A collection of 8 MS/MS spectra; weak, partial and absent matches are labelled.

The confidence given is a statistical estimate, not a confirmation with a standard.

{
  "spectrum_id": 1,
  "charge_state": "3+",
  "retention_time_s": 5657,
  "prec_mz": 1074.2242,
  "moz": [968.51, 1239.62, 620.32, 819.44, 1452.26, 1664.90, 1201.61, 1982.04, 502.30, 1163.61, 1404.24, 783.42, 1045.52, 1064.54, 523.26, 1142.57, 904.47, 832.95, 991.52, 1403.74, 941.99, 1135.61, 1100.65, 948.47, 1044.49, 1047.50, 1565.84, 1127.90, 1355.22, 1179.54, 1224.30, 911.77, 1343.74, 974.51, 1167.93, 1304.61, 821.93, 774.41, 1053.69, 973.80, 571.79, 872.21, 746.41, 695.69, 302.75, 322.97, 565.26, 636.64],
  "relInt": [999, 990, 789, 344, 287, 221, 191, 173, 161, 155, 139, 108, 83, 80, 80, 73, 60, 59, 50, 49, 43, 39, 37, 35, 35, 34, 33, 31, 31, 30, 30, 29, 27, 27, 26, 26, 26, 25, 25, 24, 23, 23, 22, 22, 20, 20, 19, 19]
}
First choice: M[Oxidation]GLPPPPIPPPPPLSSSFGVPPPPPGIHYQH 90%
Assignments: 948.47 y_8; 1045.52 y_9; 523.26 y_9++; 1142.57 y_10; 571.79 y_10++; 1239.62 y_11; 620.32 y_11++; 1201.61 y_23++; 1403.74 y_27++; 1452.26 y_28++; 968.51 y_28+++; 819.44 b_8; 1982.04 b_20; 502.30 internal PPPPI; 1404.24 y_27++ isotope

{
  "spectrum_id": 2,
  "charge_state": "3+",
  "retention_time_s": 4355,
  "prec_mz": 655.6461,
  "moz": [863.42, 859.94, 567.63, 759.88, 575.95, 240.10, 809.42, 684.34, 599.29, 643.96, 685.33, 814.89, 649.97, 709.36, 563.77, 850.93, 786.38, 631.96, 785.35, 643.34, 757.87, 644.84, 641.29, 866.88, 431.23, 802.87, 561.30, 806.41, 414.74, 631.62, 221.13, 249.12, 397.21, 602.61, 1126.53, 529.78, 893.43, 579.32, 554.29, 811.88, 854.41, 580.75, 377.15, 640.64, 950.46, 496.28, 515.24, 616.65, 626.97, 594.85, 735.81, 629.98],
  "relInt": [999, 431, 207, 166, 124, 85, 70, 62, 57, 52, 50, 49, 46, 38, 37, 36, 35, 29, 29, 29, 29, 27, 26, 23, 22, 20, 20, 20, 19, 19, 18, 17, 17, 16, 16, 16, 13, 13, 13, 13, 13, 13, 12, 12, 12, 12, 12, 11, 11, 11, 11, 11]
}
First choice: NTQPIMNTNGSYFVYSK picked at isotope +1 90%
Assignments: 397.21 y_3; 496.28 y_4; 643.34 y_5; 806.41 y_6; 893.43 y_7; 950.46 y_8; 554.29 b_5; 685.33 b_6

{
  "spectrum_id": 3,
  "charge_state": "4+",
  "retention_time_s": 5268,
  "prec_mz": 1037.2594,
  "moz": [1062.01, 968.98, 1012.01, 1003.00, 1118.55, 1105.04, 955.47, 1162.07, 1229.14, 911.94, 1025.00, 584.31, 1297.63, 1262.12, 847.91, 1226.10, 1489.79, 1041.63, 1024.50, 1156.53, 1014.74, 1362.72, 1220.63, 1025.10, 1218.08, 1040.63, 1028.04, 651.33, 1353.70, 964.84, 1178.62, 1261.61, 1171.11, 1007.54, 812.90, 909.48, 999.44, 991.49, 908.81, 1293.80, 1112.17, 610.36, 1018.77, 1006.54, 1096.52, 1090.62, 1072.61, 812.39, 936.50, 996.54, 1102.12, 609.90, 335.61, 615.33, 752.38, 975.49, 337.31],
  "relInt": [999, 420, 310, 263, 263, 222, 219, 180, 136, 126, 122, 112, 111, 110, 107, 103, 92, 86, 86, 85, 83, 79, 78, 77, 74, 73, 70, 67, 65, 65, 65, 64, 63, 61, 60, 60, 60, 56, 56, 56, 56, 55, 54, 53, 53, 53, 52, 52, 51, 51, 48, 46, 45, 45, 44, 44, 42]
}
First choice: FNQAIAHPGEM[Oxidation]VGALAAQSLGEPATQMTLNTFHYAGVSAK picked at isotope +1 55% or other 45%
Assignments: 968.98 y_18++; 1062.01 y_20++; 1118.55 y_21++; 1162.07 y_22++; 1226.10 y_23++; 1261.61 y_24++; 812.39 b_16++; 847.91 b_17++; 911.94 b_18++; 955.47 b_19++; 1012.01 b_20++; 1105.04 b_22++; 1024.50 y_19-H2O++; 1025.00 y_19-NH3++; 1003.00 b_20-H2O++; 1096.52 b_22-NH3++; 1262.12 y_24++ isotope

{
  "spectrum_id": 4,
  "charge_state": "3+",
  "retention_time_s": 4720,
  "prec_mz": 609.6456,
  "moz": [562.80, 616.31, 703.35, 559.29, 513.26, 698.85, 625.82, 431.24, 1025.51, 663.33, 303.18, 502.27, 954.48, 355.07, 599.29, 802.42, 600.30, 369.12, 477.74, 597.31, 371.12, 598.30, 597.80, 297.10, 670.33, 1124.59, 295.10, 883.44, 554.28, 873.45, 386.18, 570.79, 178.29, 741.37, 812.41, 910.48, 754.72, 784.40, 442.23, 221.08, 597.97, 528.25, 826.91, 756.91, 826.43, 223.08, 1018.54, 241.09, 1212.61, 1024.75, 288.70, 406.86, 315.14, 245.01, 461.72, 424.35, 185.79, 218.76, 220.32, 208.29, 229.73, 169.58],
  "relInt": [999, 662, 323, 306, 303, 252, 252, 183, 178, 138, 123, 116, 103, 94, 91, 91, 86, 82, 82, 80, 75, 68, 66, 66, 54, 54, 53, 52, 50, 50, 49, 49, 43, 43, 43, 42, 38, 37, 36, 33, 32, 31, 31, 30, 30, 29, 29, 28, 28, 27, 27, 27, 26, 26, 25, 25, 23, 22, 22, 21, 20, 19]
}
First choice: WGAAAAAAAAAAAVSGGAQQR 98%
Assignments: 303.18 y_2; 431.24 y_3; 502.27 y_4; 559.29 y_5; 616.31 y_6; 703.35 y_7; 802.42 y_8; 873.45 y_9; 315.14 b_3; 386.18 b_4; 528.25 b_6; 599.29 b_7; 670.33 b_8; 741.37 b_9; 812.41 b_10; 883.44 b_11; 954.48 b_12; 1025.51 b_13; 1124.59 b_14; 784.40 y_8-H2O; 570.79 y_13-NH3++

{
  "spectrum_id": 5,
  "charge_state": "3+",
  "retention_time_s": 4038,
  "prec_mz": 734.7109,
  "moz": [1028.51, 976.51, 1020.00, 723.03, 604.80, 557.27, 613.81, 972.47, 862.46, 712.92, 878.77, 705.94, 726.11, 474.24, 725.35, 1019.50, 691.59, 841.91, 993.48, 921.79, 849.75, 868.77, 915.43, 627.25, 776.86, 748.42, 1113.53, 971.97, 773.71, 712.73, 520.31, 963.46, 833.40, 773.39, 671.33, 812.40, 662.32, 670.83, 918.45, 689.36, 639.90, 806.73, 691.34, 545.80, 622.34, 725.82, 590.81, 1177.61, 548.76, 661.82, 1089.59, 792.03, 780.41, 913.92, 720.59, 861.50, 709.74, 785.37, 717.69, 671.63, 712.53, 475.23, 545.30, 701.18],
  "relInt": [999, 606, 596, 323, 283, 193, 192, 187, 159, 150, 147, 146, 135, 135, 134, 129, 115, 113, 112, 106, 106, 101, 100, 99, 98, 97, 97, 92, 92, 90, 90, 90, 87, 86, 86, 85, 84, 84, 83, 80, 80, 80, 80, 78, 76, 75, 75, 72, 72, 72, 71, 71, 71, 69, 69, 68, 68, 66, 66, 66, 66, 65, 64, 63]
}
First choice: IVHPSYNSNTLNNDIM[Oxidation]LIK 99%
Assignments: 520.31 y_4; 748.42 y_6; 862.46 y_7; 976.51 y_8; 1089.59 y_9; 545.30 y_9++; 1113.53 b_10; 557.27 b_10++; 613.81 b_11++; 670.83 b_12++; 785.37 b_14++; 841.91 b_15++; 915.43 b_16++; 971.97 b_17++; 1028.51 b_18++; 918.45 y_16-NH3++; 604.80 b_11-H2O++; 661.82 b_12-H2O++; 662.32 b_12-NH3++; 776.86 b_14-NH3++; 833.40 b_15-NH3++; 963.46 b_17-NH3++; 1019.50 b_18-H2O++; 1020.00 b_18-NH3++; 545.80 y_9++ isotope; 671.33 b_12++ isotope; 972.47 b_17++ isotope

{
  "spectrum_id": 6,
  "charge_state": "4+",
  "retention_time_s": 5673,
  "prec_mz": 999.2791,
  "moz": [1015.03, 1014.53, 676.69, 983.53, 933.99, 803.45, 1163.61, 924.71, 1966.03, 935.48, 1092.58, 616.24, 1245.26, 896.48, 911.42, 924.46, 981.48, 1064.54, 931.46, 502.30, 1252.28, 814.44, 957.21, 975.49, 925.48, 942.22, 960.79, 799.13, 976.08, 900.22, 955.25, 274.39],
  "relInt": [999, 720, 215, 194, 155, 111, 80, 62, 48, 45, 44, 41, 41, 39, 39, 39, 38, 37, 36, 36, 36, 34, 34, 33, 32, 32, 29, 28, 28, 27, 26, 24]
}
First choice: MGLPPPPIPPPPPLSSSFGVPPPPPGIHYQHLMPPPPR picked at isotope +1 60% or other 40%
Assignments: 1014.53 y_18++; 676.69 y_18+++; 1092.58 y_20++; 803.45 b_8; 1966.03 b_20; 1015.03 y_18++ isotope

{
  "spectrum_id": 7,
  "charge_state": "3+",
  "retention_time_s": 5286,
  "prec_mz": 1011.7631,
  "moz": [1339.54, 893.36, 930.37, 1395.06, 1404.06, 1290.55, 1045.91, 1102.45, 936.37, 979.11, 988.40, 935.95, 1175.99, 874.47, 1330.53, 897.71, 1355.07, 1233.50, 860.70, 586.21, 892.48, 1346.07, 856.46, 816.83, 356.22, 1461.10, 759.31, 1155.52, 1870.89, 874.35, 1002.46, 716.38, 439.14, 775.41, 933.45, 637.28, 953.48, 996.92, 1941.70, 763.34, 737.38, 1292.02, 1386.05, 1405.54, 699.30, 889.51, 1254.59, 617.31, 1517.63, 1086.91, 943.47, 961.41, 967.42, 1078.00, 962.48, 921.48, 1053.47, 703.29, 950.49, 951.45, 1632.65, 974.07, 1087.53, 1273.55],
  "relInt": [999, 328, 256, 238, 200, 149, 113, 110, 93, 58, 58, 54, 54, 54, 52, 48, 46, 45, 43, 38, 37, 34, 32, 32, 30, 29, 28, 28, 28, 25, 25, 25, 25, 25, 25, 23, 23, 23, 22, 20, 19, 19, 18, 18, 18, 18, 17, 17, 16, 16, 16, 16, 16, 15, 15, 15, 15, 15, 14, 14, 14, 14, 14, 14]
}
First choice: IIEPDDFLDDLDDEDYEEDT[Phospho]PKRR 90%
Assignments: 737.38 y_5; 1273.55 y_9; 637.28 y_9++; 1517.63 y_11; 759.31 y_11++; 1632.65 y_12; 816.83 y_12++; 874.35 y_13++; 988.40 y_15++; 1045.91 y_16++; 1102.45 y_17++; 1175.99 y_18++; 1233.50 y_19++; 1339.54 y_21++; 893.36 y_21+++; 1404.06 y_22++; 936.37 y_22+++; 974.07 y_23+++; 356.22 b_3; 943.47 b_8; 996.92 y_16-H3PO4++; 1053.47 y_17-H3PO4++; 1290.55 y_21-H3PO4++; 1330.53 y_21-H2O++; 1355.07 y_22-H3PO4++; 1395.06 y_22-H2O++; 1155.52 b_10-H2O; 979.11 precursor-H3PO4+++; 703.29 internal PDDFLD

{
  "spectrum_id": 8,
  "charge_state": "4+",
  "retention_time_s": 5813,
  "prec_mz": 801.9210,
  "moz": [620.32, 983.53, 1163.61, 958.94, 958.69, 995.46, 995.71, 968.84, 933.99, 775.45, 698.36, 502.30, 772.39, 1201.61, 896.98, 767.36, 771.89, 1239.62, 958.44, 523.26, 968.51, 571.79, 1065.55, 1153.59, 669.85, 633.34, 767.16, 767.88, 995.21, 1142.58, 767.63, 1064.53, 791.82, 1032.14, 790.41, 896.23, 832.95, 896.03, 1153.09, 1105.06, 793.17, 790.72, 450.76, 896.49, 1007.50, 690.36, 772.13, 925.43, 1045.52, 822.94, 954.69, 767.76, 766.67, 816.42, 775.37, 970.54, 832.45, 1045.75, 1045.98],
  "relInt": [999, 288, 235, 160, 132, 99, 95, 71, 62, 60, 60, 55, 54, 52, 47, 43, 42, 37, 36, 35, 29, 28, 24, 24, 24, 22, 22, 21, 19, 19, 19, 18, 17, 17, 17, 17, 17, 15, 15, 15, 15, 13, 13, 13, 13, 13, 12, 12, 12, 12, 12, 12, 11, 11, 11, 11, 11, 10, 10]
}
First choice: MGLPPPPIPPPPPLSSSFGVPPPPPGIHYQH 90%
Assignments: 1045.52 y_9; 523.26 y_9++; 1142.58 y_10; 571.79 y_10++; 1239.62 y_11; 620.32 y_11++; 669.85 y_12++; 698.36 y_13++; 771.89 y_14++; 1007.50 y_19++; 1153.09 y_22++; 1201.61 y_23++; 968.51 y_28+++; 690.36 b_7; 502.30 internal PPPPI; 772.39 y_14++ isotope; 968.84 y_28+++ isotope; 1153.59 y_22++ isotope

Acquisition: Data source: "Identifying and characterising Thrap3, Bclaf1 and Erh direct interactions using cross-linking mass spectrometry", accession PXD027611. Organism: Mus musculus. The sample: strain: mouse embryonic stem cells; material: nuclear extract; treatment: DSSO cross-linking; extract: anti-ARID1A immunoprecipitation, high-pH reversed-phase fractionated. The digesting enzyme was trypsin. Fragmentation by CID; spectra measured on Orbitrap Fusion Lumos.